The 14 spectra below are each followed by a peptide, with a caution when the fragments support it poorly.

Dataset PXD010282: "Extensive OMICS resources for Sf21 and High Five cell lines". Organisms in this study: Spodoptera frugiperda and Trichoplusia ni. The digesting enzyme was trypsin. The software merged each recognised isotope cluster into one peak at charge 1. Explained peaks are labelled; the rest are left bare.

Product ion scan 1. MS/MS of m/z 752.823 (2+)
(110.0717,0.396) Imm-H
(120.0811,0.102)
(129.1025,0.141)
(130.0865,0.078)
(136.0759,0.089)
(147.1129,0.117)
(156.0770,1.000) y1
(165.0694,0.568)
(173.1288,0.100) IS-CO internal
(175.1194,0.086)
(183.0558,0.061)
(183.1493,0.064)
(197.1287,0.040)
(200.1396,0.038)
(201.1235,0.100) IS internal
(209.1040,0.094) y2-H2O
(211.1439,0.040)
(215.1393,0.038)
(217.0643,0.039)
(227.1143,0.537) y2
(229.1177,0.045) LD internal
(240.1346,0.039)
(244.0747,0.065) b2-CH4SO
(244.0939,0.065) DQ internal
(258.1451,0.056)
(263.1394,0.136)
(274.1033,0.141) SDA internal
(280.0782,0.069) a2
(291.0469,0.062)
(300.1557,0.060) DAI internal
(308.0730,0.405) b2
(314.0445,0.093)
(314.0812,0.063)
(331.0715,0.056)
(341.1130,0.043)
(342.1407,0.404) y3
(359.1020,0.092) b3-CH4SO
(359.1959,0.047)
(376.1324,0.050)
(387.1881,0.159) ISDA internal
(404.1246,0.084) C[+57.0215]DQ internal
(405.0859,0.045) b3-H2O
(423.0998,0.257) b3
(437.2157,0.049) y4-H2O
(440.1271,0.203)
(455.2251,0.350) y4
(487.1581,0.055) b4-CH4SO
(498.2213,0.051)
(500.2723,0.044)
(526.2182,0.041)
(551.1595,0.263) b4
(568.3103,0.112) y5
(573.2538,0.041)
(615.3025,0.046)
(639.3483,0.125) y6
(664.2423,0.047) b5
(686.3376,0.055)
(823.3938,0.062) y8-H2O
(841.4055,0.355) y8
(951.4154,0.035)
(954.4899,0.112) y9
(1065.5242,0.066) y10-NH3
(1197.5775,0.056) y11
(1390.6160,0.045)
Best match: M[+15.9949]C[+57.0215]DQISDAILDAH, 0.99

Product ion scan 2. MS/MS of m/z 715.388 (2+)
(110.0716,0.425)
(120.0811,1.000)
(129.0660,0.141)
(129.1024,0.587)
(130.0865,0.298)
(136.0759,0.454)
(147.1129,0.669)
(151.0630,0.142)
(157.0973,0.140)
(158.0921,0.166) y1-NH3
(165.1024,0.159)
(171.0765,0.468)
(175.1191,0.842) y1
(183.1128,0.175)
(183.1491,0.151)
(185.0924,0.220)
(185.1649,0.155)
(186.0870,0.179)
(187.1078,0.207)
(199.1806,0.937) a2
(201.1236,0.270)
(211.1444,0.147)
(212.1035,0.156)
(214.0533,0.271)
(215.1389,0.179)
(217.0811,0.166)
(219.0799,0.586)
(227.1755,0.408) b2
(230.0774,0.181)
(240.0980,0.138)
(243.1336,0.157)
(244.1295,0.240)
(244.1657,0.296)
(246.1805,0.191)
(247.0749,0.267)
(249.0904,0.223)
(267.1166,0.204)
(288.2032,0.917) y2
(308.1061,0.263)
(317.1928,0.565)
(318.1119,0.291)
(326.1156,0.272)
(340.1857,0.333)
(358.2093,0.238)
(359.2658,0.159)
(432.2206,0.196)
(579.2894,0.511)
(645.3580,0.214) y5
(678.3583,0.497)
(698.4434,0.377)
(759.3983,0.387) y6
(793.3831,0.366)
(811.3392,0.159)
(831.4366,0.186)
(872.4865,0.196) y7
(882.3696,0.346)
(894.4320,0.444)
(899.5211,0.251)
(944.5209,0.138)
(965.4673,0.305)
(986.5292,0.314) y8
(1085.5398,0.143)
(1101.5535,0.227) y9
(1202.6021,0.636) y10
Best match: LLTDNLNLEDLR as its M+1 isotope, 0.99

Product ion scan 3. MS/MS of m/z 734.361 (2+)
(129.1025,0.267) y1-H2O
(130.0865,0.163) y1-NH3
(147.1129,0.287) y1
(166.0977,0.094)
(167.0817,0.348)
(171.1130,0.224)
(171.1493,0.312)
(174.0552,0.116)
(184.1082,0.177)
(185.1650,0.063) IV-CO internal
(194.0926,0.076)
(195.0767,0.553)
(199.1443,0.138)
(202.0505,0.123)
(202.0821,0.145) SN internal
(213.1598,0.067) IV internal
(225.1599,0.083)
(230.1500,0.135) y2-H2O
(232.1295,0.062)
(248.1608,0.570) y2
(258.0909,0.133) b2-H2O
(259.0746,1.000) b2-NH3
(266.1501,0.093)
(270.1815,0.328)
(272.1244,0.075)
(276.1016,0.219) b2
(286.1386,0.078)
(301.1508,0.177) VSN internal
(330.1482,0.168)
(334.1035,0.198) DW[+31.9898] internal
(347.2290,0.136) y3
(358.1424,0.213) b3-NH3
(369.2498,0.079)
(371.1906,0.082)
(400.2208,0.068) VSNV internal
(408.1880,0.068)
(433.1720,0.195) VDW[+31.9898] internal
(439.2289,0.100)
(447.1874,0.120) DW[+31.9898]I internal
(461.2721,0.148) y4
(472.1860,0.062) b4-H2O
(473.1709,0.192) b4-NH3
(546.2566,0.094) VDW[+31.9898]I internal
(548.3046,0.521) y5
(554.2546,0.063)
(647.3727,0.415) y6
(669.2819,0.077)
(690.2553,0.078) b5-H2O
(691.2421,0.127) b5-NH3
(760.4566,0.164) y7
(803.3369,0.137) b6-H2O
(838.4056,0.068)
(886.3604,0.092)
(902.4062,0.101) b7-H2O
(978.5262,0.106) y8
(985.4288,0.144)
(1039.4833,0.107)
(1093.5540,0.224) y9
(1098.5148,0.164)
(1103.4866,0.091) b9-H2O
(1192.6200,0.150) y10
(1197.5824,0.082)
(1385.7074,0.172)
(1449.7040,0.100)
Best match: QM[+15.9949]VDW[+31.9898]IVSNVTK, 0.90

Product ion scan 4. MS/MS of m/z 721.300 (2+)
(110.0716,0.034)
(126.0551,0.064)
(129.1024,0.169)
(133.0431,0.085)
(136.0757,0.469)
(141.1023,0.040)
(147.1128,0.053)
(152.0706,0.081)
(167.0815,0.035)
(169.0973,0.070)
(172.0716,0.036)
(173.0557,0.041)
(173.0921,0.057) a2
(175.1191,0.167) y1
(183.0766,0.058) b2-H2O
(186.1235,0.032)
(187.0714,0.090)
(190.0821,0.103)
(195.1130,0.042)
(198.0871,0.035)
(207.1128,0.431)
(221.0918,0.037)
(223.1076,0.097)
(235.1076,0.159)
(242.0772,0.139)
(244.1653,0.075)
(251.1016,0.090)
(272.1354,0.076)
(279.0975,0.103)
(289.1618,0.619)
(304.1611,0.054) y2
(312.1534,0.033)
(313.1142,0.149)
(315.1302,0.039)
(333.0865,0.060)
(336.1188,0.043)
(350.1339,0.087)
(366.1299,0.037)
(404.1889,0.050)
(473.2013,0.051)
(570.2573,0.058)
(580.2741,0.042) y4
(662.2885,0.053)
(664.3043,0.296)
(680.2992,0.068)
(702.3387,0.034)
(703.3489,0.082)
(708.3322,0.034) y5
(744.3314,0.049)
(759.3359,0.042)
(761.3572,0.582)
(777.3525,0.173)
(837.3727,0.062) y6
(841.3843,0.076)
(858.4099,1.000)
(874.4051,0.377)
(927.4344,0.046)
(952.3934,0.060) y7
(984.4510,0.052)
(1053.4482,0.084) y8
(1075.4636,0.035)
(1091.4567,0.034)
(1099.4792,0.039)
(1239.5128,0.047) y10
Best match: EAGETDEQFEER as its M+2 isotope, 0.90

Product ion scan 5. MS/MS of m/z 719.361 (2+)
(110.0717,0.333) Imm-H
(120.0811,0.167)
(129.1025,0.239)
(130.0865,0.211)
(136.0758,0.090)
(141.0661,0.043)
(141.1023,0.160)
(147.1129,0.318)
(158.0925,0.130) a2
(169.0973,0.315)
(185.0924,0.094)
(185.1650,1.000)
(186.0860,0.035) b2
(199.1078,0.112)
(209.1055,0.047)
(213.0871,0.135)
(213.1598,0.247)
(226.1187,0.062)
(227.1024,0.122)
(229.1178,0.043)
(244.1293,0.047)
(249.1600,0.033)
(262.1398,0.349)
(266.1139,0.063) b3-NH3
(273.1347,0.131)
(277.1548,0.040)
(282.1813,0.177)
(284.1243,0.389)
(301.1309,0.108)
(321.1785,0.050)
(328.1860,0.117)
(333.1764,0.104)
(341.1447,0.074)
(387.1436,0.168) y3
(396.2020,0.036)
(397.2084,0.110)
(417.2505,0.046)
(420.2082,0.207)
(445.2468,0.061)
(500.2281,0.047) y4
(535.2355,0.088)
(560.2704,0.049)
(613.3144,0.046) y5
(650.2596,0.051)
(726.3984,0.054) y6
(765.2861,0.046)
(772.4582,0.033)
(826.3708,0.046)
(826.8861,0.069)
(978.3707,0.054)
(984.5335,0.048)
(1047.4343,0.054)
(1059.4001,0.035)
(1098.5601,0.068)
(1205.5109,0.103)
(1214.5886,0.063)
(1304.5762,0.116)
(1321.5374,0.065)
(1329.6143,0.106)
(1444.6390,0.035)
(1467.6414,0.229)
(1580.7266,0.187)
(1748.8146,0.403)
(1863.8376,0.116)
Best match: NAPENSVILLHAC[+57.0215], 0.80

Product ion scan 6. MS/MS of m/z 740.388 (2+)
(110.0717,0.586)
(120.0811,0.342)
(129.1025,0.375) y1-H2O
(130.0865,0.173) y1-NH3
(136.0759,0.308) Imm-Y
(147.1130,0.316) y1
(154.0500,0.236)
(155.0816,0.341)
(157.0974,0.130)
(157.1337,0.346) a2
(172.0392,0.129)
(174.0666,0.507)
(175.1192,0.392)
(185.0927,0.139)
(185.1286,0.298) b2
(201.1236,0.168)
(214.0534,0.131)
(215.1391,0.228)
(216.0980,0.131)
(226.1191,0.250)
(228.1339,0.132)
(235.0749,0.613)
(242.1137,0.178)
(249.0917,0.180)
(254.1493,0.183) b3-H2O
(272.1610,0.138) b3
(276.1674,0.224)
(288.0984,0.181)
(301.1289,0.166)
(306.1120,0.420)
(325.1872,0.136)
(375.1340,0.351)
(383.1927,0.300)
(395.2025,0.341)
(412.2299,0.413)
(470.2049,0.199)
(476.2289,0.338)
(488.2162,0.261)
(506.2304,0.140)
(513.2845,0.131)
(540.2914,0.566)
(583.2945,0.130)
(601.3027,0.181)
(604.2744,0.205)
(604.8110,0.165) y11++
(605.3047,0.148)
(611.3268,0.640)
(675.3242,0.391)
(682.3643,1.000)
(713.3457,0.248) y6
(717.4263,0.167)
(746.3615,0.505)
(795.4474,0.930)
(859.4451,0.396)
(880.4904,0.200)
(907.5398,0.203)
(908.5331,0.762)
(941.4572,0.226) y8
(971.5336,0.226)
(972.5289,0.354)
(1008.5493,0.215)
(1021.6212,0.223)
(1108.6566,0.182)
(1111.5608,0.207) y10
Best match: ALSPGLDITYSSQK, 0.90

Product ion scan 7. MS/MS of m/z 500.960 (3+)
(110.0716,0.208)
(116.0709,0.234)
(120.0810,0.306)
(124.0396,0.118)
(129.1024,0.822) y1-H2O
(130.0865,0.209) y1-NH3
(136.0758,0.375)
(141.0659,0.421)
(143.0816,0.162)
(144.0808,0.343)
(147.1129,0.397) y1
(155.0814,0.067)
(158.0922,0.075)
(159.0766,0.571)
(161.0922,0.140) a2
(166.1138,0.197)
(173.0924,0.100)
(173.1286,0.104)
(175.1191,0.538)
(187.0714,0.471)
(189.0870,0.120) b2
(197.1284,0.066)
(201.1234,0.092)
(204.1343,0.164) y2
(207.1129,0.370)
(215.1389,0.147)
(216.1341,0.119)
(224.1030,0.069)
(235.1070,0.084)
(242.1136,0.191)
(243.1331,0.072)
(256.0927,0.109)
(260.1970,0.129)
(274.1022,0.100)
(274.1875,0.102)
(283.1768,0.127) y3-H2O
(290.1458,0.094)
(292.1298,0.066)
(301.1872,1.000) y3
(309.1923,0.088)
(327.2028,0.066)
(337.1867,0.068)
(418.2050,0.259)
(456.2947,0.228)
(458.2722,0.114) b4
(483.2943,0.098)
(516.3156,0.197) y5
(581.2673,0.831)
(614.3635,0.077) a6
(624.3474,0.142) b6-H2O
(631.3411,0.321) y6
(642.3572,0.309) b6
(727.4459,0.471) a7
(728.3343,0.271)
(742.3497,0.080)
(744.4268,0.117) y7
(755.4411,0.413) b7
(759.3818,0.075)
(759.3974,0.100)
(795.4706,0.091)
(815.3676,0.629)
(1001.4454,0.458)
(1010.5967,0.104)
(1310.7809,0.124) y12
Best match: STIRPSLLDSKPGK as its M+2 isotope, 0.99

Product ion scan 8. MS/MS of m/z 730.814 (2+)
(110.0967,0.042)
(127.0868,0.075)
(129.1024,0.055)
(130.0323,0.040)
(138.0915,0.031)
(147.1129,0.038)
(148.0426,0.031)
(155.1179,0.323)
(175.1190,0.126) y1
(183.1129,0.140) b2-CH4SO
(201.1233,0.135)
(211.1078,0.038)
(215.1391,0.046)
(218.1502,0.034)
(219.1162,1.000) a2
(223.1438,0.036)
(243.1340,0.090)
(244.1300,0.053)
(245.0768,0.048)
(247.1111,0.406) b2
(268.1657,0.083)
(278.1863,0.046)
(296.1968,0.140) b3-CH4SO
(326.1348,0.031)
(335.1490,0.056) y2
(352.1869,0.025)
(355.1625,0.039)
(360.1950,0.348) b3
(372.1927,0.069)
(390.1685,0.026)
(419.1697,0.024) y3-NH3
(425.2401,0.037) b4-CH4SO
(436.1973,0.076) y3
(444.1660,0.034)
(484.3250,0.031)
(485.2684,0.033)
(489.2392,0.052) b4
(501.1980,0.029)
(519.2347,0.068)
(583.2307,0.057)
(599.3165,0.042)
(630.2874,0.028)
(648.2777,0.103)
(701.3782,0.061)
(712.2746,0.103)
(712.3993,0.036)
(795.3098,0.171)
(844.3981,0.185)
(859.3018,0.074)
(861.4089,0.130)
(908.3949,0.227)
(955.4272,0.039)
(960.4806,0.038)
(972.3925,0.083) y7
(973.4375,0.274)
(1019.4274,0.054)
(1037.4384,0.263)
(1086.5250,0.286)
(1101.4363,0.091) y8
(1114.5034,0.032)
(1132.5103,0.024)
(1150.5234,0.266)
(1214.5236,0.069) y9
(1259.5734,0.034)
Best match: M[+15.9949]VLELM[+31.9898]EMTC[+57.0215]R, 0.65; alternatively M[+15.9949]VLELMEM[+31.9898]TC[+57.0215]R, 0.20
Positional isomers that this scan does not fully resolve.

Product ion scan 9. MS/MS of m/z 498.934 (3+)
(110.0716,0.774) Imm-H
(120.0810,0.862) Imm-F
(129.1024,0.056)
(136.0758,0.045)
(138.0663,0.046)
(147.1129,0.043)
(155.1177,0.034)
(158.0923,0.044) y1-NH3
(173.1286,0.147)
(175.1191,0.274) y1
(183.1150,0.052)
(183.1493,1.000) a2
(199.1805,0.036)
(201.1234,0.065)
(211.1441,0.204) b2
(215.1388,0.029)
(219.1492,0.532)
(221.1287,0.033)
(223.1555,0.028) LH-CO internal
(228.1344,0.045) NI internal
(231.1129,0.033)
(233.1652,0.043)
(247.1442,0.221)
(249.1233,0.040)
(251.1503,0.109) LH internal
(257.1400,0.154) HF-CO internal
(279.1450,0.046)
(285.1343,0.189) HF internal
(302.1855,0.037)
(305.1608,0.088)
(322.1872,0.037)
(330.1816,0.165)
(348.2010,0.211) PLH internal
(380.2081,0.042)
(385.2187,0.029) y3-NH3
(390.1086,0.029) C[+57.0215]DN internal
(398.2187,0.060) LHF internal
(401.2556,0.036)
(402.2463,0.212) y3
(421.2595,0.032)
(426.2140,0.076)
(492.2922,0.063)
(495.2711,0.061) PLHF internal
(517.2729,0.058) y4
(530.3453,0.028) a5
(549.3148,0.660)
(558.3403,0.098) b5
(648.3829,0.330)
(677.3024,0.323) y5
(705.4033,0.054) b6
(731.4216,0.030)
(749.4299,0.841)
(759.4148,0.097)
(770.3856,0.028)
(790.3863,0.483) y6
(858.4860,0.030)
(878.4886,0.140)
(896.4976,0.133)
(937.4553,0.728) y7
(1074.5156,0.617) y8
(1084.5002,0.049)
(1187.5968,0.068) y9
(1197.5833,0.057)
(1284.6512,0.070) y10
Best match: PLPLHFIC[+57.0215]DNIR, 0.99

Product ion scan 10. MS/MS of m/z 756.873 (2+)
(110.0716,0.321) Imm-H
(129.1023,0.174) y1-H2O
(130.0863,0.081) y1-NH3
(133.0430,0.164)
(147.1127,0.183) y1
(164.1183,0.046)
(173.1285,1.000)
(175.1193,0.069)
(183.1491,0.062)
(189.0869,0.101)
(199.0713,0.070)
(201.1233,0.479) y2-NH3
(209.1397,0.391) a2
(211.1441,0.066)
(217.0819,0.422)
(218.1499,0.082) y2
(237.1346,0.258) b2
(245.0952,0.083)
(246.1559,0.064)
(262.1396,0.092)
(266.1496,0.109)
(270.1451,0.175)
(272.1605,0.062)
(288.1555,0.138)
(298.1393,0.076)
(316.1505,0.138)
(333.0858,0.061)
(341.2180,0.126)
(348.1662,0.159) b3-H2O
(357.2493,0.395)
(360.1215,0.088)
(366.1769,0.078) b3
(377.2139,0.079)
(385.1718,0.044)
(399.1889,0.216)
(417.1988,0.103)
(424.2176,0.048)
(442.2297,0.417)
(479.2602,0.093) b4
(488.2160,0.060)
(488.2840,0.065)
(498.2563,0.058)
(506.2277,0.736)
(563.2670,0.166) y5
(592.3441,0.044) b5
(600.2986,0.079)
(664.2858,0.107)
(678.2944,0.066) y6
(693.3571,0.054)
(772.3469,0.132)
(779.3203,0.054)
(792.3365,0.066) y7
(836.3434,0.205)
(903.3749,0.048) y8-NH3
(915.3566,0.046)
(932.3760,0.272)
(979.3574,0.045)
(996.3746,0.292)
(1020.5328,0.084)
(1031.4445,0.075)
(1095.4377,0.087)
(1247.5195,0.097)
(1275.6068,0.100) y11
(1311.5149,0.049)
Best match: HVEILQNN[+0.9840]SEEAK as its M+1 isotope, 0.85

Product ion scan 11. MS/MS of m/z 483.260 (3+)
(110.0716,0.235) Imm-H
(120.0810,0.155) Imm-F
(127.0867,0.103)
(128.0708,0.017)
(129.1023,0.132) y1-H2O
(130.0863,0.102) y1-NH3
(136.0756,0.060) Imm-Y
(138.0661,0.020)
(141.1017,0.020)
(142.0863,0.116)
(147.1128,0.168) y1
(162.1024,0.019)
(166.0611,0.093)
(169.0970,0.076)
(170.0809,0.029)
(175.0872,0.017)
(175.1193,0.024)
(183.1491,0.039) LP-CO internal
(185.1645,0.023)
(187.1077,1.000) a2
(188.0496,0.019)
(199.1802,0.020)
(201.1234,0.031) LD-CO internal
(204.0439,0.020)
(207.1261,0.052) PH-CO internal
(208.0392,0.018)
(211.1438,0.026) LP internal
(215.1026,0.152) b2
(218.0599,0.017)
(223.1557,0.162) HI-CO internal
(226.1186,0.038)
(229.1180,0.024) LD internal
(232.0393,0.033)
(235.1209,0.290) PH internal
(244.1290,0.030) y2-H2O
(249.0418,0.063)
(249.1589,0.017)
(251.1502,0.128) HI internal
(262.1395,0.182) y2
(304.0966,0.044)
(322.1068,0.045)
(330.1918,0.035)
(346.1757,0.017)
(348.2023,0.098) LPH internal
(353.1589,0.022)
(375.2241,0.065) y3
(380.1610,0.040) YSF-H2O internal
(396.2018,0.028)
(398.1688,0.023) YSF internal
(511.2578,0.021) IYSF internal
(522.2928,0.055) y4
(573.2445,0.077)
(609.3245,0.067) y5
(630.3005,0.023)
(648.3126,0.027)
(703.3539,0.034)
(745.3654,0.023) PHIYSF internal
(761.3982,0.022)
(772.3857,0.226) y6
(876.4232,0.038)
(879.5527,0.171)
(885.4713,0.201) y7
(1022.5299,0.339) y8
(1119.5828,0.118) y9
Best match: DVLPHIYSFLDK as its M+1 isotope, 0.99

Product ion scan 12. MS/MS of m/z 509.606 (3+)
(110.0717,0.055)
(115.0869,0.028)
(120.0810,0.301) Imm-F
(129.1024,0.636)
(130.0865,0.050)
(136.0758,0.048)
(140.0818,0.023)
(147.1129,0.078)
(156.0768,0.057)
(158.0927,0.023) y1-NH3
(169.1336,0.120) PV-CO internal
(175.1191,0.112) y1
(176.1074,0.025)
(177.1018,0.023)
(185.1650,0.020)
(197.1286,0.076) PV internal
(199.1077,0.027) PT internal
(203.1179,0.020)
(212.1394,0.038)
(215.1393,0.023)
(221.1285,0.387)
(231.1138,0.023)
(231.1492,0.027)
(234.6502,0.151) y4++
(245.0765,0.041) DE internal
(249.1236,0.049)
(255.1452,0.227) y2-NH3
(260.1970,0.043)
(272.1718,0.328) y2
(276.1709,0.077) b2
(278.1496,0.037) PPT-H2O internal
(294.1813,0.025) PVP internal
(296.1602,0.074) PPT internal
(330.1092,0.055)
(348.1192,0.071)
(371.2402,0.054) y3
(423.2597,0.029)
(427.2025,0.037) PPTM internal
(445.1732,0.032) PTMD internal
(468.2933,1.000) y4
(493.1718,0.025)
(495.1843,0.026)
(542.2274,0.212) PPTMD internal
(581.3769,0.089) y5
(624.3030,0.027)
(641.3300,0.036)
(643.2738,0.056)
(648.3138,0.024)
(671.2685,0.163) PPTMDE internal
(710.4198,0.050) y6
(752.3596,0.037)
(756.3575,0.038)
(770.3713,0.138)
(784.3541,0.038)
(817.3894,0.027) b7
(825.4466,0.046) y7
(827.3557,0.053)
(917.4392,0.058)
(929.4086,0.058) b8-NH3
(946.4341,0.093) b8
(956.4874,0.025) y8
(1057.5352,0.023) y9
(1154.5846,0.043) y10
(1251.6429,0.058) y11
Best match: FKPPTMDELPVPR, 0.99

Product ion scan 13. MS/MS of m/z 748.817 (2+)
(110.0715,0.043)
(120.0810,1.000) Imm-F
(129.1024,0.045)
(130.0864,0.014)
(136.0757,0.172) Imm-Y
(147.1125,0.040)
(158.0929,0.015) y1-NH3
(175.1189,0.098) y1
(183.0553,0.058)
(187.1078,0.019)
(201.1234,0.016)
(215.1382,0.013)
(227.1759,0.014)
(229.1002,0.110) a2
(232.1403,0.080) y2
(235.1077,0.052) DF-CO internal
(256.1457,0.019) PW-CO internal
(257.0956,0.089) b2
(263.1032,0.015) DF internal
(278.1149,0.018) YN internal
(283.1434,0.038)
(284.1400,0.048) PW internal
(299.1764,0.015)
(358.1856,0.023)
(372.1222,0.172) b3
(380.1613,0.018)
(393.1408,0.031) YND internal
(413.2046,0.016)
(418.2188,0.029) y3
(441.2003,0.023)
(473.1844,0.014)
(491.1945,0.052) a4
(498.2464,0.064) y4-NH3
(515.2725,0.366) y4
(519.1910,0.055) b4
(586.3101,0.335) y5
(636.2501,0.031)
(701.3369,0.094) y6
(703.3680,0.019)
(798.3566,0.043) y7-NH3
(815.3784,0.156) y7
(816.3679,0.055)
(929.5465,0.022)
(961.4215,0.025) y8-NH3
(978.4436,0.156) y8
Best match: C[+39.9949]LDFYNDAPWGR, 0.75

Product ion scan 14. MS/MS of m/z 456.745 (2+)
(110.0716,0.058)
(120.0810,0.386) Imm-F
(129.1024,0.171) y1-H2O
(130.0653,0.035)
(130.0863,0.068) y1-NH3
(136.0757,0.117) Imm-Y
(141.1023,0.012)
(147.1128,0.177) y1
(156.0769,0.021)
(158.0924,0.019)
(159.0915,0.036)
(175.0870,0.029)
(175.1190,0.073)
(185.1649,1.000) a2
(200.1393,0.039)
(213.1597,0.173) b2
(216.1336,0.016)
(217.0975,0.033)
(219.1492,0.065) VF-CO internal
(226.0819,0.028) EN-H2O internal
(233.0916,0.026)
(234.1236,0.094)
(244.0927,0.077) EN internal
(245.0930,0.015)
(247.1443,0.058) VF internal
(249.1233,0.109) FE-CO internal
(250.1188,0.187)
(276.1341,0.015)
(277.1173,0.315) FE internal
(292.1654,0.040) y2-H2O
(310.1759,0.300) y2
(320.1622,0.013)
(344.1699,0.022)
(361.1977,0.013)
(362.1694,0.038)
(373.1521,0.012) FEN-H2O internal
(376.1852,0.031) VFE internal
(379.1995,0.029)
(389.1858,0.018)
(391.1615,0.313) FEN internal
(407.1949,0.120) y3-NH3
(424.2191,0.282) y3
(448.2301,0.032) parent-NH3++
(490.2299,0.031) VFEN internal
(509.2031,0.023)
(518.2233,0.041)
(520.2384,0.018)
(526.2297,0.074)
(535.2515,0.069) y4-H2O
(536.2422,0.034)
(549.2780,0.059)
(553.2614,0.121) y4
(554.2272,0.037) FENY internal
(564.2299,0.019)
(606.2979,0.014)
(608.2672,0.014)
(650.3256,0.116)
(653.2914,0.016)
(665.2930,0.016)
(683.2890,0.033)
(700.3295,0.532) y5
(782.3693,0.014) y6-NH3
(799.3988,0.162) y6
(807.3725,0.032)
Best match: IVFENYK, 0.99